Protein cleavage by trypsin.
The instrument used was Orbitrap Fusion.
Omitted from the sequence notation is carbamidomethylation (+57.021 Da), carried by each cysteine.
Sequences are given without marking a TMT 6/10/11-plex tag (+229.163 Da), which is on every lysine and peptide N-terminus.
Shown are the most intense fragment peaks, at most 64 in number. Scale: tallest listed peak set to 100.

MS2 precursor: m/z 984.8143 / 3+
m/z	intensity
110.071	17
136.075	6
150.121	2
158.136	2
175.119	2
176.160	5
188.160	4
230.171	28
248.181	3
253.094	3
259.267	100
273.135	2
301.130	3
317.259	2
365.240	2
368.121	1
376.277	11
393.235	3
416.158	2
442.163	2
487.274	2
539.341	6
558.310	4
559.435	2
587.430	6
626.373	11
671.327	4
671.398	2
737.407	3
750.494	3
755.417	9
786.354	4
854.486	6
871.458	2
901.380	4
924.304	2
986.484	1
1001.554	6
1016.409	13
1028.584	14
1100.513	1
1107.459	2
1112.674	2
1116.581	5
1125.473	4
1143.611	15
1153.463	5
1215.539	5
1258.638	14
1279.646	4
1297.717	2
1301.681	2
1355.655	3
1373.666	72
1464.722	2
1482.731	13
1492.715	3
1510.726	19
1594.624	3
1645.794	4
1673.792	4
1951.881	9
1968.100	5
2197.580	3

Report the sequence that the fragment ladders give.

For precursor m/z 984.8143 and charge 3+: neutral mass 2951.421 Da.

Here is the y series, read from the C-terminus and starting from water plus a proton (19.018):
y1 376.277: +357.259 = K(+229.16)
y2 539.341: +163.064 = Y
y3 626.373: +87.032 = S
y4 755.417: +129.044 = E
y5 854.486: +99.069 = V
y6 1001.554: +147.068 = F
y7 1116.581: +115.027 = D
y8 1279.646: +163.065 = Y
Last y ion to MH+: 1672.78 = a gap of unknown composition

b series from the N-terminal end, starting value H+ (1.007):
b1 587.430: +586.423 = K(+229.16) with the terminal +229.16
b2 750.494: +163.064 = Y
b4 1028.584: +278.090 = a mass that would fit D + Y, or F + M, or M + M(+15.99)
b5 1143.611: +115.027 = D
b6 1258.638: +115.027 = D
b7 1373.666: +115.028 = D
b8 1510.726: +137.060 = H
b9 1673.792: +163.066 = Y
b11 1951.881: +278.089 = a mass that would fit D + Y, or F + M, or M + M(+15.99)

These singly charged ions give only part of the sequence: KY<gap 278.090>DDDHYYDFVESYK.

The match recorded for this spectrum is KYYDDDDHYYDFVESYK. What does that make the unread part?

- YD: calculated 278.090, observed 278.090
Peptide mass: 2951.411 Da (calculated).

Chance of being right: 99%
Labelled peaks:
110.071  immonium H
136.075  immonium Y
230.171  tag ion
253.094  internal-DH
273.135  internal-HY-CO
301.130  internal-HY
368.121  internal-DDH
376.277  y_1
416.158  internal-DHY
442.163  internal-YYD
539.341  y_2
559.435  a_1
587.430  b_1
626.373  y_3
737.407  y_4-H2O
750.494  b_2
755.417  y_4
854.486  y_5
1001.554  y_6
1028.584  b_4
1116.581  y_7
1143.611  b_5
1258.638  b_6
1279.646  y_8
1355.655  b_7-H2O
1373.666  b_7
1482.731  a_8
1492.715  b_8-H2O
1510.726  b_8
1645.794  a_9
1673.792  b_9
1951.881  b_11